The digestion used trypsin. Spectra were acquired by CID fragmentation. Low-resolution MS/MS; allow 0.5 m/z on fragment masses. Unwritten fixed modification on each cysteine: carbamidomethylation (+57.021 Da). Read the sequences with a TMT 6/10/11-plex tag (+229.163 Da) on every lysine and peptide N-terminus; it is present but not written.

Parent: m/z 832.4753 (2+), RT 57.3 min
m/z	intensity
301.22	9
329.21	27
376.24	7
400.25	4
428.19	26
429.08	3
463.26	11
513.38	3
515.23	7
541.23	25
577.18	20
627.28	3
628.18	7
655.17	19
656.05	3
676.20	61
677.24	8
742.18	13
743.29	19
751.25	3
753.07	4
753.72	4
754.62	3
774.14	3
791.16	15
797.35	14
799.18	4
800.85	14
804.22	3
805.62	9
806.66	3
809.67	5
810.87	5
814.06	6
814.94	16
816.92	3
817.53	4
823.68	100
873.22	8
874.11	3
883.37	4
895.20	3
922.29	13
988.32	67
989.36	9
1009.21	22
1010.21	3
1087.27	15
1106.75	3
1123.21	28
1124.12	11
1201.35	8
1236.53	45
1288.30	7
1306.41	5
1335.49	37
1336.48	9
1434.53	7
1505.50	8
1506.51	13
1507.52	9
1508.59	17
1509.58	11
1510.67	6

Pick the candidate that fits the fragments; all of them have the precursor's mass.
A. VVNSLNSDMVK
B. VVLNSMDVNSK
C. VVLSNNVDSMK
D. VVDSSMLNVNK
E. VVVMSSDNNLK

Answer: B

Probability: 99%
Labelled peaks:
376.24: y1
463.26: y2
577.18: y3
676.20: y4
791.16: y5
922.29: y6
1009.21: y7
1123.21: y8
1236.53: y9
1335.49: y10
329.21: b1
428.19: b2
541.23: b3
655.17: b4
742.18: b5
873.22: b6
988.32: b7
1087.27: b8
1201.35: b9
1288.30: b10
774.14: y5-NH3
301.22: a1
400.25: a2
513.38: a3
627.28: a4
823.68: p-H2O(2+)
429.08: b2 isotope
656.05: b4 isotope
677.24: y4 isotope
874.11: b6 isotope
989.36: b7 isotope
1010.21: y7 isotope
1124.12: y8 isotope
1336.48: y10 isotope